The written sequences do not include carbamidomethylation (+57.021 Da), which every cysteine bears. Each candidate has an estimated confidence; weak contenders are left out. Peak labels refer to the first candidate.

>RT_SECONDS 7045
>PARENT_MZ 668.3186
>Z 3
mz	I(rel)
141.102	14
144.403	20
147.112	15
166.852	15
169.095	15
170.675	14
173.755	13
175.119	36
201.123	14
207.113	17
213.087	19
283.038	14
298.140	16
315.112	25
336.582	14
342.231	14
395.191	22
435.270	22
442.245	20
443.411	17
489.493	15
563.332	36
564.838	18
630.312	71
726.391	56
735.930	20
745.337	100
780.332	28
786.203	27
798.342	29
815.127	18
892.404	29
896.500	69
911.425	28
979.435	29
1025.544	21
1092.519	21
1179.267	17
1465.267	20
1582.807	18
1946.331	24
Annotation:
m/z 175.12: y1 +R
m/z 630.31: y6
m/z 745.34: y7 +N[+0.9840]
m/z 892.40: y8 +F
m/z 979.44: y9 +S
m/z 1092.52: y10 +L
m/z 169.10: b2 +AP
m/z 798.34: b8
m/z 911.43: b9 +I
m/z 780.33: b8-H2O
m/z 141.10: a2
m/z 315.11: internal-PGC
Suggested sequence: APGCPDLSILSFN[+0.9840]GGFHGR
P(correct): 90%
Other candidates: -
PTMs: deamidation on N13
Elemental formula: C88H131N25O27S
Theoretical neutral mass: 2001.9367 Da
Precursor error: -1.4 ppm
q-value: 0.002
From protein: 4-aminobutyrate aminotransferase, mitochondrial (ABAT, A0A671UYV3)
Residues: 202-220
Species: Sparus aurata
Observed mass: 2001.934 Da

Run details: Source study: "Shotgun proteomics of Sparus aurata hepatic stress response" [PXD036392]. Organism: Sparus aurata. Digestion enzyme: trypsin. Data were collected on Q Exactive.